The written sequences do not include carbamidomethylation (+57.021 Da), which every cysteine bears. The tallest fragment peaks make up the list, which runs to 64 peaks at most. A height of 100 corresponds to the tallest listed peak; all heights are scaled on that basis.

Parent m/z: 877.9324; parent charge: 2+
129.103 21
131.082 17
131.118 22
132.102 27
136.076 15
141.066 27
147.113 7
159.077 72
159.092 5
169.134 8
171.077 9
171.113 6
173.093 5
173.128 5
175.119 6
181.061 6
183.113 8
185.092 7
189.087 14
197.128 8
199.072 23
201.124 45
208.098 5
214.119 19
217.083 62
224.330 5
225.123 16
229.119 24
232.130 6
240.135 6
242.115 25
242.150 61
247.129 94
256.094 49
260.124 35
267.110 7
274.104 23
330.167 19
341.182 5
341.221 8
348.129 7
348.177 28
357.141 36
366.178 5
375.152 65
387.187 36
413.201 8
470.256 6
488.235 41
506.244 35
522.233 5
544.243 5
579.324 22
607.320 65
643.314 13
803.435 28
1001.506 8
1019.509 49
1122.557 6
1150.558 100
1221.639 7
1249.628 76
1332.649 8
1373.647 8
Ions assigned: y1 (132.102), y2 (247.129), y3 (348.177), y5 (506.244), y12^2 (643.314), b2 (242.150), b3 (341.221), b4 (470.256), b5 (607.320), b7 (803.435), b9 (1019.509), b10 (1150.558), b11 (1249.628), y2-H2O (229.119), y3-H2O (330.167), y4-H2O (387.187), y5-H2O (488.235), b2-NH3 (225.123), b9-H2O (1001.506), b12-H2O (1332.649), a5 (579.324), a10 (1122.557), a11 (1221.639), int. TG-CO (131.082), int. TG-H2O (141.066), int. TG (159.077), int. PV-CO (169.134), int. VT-CO (173.128), int. VT-H2O (183.113), int. SE-CO (189.087), int. PV (197.128), int. SE-H2O (199.072), int. VT (201.124), int. SE (217.083), int. TGT-H2O (242.115), int. GTD-H2O (256.094), int. TGT (260.124), int. EH (267.110), int. GTD (274.104), int. VEH (366.178), int. TGTD (375.152), int. PVSE (413.201), int. PVSEM (544.243)
First choice: LQVEHPVSEMVTGTDL 99%
Monoisotopic mass: 1753.8557 Da | Share of listed intensity explained: 86% | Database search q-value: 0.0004 | Source protein: Uncharacterized protein (SMACR_01282, A0A8S8ZXI4) | Residues: 344-359 | Observed mass: 1753.850 Da | Cleavage: one end was not made by the enzyme | Order taken from the database: L1-Q2, P6-V7, S8-E9, T12-G13

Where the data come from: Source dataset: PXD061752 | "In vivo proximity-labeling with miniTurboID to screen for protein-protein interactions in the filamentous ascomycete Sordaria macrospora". Taxonomy: Sordaria macrospora. Experimental condition: material: mycelium, biotin affinity-enriched proteins; medium: Biomalt maize medium. The enzyme used for digestion was trypsin. The instrument was Q Exactive HF. These are deconvoluted peaks, so an ion of higher charge, the precursor included, can appear at its 1+ m/z.